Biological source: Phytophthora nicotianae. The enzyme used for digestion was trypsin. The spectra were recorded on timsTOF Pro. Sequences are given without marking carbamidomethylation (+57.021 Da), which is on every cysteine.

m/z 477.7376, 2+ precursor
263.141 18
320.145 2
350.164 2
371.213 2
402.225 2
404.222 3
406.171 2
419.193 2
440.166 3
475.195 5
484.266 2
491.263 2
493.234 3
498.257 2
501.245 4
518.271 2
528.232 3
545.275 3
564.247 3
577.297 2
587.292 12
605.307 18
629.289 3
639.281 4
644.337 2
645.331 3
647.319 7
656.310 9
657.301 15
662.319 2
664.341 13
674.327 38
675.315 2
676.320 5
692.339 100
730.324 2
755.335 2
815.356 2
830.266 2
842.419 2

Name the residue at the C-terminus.
Phenylalanine (F)

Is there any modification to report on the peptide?
No, nothing to report.

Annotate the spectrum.
263.141: y2; 404.222: b4; 406.171: internal FGNS; 419.193: y4-H2O; 501.245: b5-NH3; 518.271: b5; 587.292: b6-H2O; 605.307: b6; 664.341: a7; 674.327: b7-H2O; 675.315: b7-NH3; 692.339: b7; 755.335: y7

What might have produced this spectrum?
KAFGNSSPF - 99%

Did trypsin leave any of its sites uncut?
Yes, 1: after K1.

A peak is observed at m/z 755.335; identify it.
The peak at m/z 755.335 is the ion y7, which here means the last 7 residues (FGNSSPF), charge 1+.

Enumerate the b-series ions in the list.
b4, b5, b6 and b7.

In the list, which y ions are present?
y2 and y7.